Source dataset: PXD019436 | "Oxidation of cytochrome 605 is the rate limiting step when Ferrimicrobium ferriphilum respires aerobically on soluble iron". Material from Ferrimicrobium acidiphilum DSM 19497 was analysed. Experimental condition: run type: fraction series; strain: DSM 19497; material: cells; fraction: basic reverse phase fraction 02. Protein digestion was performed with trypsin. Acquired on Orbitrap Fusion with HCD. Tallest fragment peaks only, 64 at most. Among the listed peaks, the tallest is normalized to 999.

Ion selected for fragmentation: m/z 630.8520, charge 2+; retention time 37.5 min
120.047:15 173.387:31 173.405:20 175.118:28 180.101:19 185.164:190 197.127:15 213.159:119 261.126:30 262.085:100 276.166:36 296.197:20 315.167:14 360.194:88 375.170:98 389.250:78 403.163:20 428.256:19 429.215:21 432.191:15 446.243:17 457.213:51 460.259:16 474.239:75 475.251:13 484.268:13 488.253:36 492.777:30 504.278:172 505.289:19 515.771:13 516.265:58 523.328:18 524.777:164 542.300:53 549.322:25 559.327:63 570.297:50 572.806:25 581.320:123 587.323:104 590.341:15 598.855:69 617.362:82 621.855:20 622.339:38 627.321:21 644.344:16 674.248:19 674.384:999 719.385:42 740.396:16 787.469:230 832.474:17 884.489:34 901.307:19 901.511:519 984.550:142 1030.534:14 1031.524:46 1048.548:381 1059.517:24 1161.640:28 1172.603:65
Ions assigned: 175.118 [y1]; 276.166 [y2]; 389.250 [y3]; 504.278 [y4]; 617.362 [y5]; 674.384 [y6]; 787.469 [y7]; 901.511 [y8]; 1048.548 [y9]; 524.777 [y9^2]; 1161.640 [y10]; 581.320 [y10^2]; 213.159 [b2]; 360.194 [b3]; 474.239 [b4]; 587.323 [b5]; 644.344 [b6]; 884.489 [y8-17]; 984.550 [y9-64]; 1030.534 [y9-18]; 1031.524 [y9-17]; 492.777 [y9-64^2]; 515.771 [y9-18^2]; 516.265 [y9-17^2]; 549.322 [y10-64^2]; 572.806 [y10-17^2]; 296.197 [b3-64]; 457.213 [b4-17]; 523.328 [b5-64]; 570.297 [b5-17]; 627.321 [b6-17]; 740.396 [b7-17]; 185.164 [a2]; 446.243 [a4]; 559.327 [a5]; 598.855 [precursor-64^2]; 622.339 [precursor-17^2]; 261.126 [LM(ox) internal]; 262.085 [M(ox)N internal]; 375.170 [LM(ox)N internal]; 432.191 [M(ox)NLG internal]; 488.253 [LM(ox)NL internal]
Proposed sequence: VLM(ox)NLGIDLTR (confident, 99%)
PTMs: oxidation on M3
Chemical formula: C54H97N15O17S
Share of listed intensity explained: 90%
Bonds covered: 10 of 10
Source protein: ATP-dependent Clp protease ATP-binding subunit ClpC1 (clpC1, A0A0D8FUM5)
Location: 136-146
Species: Ferrimicrobium acidiphilum
Measured neutral mass: 1259.689 Da